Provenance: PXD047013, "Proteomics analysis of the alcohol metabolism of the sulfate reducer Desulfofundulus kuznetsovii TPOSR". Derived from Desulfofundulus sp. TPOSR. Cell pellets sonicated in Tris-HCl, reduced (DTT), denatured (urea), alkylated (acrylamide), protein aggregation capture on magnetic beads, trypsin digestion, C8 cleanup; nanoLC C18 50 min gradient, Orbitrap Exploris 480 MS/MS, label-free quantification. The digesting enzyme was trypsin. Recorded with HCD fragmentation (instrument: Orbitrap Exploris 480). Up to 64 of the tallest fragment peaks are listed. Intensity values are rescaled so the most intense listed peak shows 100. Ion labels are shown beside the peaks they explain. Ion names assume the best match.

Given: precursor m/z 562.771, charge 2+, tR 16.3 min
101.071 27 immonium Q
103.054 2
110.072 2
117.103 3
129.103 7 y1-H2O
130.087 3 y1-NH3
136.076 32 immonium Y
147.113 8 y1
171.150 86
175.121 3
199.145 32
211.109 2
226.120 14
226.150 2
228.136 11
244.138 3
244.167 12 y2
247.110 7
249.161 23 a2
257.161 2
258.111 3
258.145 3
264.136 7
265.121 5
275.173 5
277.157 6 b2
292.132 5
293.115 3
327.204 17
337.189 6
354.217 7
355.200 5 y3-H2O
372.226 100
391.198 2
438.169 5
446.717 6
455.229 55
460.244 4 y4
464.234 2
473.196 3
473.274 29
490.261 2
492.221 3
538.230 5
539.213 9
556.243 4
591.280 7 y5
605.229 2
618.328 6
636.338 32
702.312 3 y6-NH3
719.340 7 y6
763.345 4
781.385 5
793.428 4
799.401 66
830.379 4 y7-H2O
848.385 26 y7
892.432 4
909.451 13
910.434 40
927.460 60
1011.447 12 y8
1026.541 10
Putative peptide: LYEQMSEPK - confident, 99%
Formula: C49H77N11O17S
Calculated mass: 1123.5220 Da
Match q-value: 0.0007
Order not shown by the fragments: S6-E7
Another precursor seems to contribute: VVQYYTPQK, 2+, precursor 563.30. Ions: 199.145 b2, 275.173 y2, 327.204 b3, 372.226 y3, 473.274 y4, 636.338 y5, 799.401 y6, 927.460 y7